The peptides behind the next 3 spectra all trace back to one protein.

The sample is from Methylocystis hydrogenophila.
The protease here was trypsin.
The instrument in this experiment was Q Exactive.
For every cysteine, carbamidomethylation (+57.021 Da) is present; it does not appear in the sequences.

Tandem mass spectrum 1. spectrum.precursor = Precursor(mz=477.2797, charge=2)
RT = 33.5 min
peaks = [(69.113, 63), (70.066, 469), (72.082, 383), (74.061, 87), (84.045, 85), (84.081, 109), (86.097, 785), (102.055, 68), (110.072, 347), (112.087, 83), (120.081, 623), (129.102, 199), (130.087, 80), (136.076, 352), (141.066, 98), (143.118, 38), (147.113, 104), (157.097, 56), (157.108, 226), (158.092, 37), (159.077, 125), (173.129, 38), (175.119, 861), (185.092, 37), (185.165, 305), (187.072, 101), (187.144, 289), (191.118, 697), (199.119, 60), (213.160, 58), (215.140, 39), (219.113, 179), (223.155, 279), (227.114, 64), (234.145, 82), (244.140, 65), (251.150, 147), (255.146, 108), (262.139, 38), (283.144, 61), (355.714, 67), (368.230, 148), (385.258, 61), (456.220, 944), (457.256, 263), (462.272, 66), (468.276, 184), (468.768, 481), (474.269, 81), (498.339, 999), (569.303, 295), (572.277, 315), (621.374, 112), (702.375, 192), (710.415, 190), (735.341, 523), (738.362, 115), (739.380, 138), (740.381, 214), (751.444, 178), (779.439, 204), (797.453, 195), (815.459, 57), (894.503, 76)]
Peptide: RSPDLPLR (99%)
Matched peaks: 70.066 (imm. P); 86.097 (imm. L/I); 112.087 (imm. R-NH3); 157.097 (internal-SP-CO); 157.108 (y1-H2O); 158.092 (y1-NH3); 175.119 (y1); 185.092 (internal-SP); 227.114 (b2-NH3); 244.140 (b2); 355.714 (y6^2); 368.230 (y3-NH3); 385.258 (y3); 456.220 (b4); 468.276 (prec-H2O^2); 468.768 (prec-NH3^2); 498.339 (y4); 569.303 (b5); 710.415 (y6); 751.444 (a7); 779.439 (b7); 797.453 (y7)

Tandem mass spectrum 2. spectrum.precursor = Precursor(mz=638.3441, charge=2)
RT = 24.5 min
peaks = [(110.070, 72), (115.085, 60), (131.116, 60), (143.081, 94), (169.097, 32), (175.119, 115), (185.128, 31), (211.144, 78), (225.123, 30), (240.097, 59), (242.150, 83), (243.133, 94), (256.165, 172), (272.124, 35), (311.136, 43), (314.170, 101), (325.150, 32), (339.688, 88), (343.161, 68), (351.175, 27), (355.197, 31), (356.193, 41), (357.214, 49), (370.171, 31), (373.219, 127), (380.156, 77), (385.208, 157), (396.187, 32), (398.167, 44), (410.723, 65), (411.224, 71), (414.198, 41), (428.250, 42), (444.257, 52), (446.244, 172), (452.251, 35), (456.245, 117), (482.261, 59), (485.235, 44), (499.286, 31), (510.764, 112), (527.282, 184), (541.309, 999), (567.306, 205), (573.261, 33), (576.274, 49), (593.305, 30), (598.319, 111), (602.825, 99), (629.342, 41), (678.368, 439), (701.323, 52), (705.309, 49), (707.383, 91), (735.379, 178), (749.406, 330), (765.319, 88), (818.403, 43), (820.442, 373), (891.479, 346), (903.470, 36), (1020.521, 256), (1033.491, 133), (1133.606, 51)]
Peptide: AALEAAAHPAPTR (99%)
Matched peaks: 110.070 (imm. H); 115.085 (a2); 143.081 (b2); 169.097 (internal-PA); 175.119 (y1); 185.128 (internal-AL); 225.123 (internal-LE-H2O); 243.133 (internal-LE); 256.165 (b3); 272.124 (internal-EAA); 314.170 (internal-ALE); 339.688 (y6^2); 343.161 (internal-EAAA); 351.175 (internal-AAAH); 356.193 (y3-NH3); 357.214 (a4); 373.219 (y3); 385.208 (b4); 410.723 (y8^2); 428.250 (a5); 444.257 (y4); 446.244 (y9^2); 456.245 (b5); 499.286 (a6); 510.764 (y10^2); 527.282 (b6); 541.309 (y5); 567.306 (y11^2); 598.319 (b7); 602.825 (y12^2); 629.342 (prec-H2O^2); 678.368 (y6); 707.383 (a8); 735.379 (b8); 749.406 (y7); 820.442 (y8); 891.479 (y9); 903.470 (b10); 1020.521 (y10); 1133.606 (y11)

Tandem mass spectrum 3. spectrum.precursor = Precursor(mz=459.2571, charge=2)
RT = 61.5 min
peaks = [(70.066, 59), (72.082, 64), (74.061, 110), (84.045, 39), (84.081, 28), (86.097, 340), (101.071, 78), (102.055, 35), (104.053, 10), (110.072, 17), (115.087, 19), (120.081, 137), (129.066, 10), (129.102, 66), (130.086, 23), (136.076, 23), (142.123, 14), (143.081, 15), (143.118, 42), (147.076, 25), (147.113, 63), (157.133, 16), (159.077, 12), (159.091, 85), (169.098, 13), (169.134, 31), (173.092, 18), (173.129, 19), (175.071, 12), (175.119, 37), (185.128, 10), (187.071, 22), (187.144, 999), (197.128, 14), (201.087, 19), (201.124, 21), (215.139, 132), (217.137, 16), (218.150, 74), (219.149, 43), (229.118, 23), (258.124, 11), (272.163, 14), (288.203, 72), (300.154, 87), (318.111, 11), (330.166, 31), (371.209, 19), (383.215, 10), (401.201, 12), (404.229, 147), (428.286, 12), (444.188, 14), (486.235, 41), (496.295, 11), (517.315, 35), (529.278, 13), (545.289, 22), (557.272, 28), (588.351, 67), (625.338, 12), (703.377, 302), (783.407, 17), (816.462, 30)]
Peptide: TLDAIWAK (99%)
Matched peaks: 74.061 (a1); 84.081 (imm. K-NH3); 86.097 (imm. L/I); 129.102 (y1-H2O); 130.086 (y1-NH3); 147.113 (y1); 157.133 (internal-AI-CO); 159.077 (internal-DA-CO); 159.091 (imm. W); 185.128 (internal-AI); 187.071 (internal-DA); 187.144 (a2); 197.128 (b2-H2O); 201.124 (y2-NH3); 215.139 (b2); 218.150 (y2); 229.118 (internal-LD); 258.124 (internal-WA); 300.154 (internal-LDA); 330.166 (b3); 371.209 (internal-AIW); 401.201 (b4); 404.229 (y3); 486.235 (internal-DAIW); 517.315 (y4); 588.351 (y5); 703.377 (y6); 816.462 (y7)

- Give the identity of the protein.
  Endolytic murein transglycosylase (mltG, A0A3G8M9G3, Methylocystis rosea).

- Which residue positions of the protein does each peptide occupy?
  TLDAIWAK (513-520), RSPDLPLR (521-528), AALEAAAHPAPTR (618-630).

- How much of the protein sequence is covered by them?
  3%, that is 29 of 907 residues.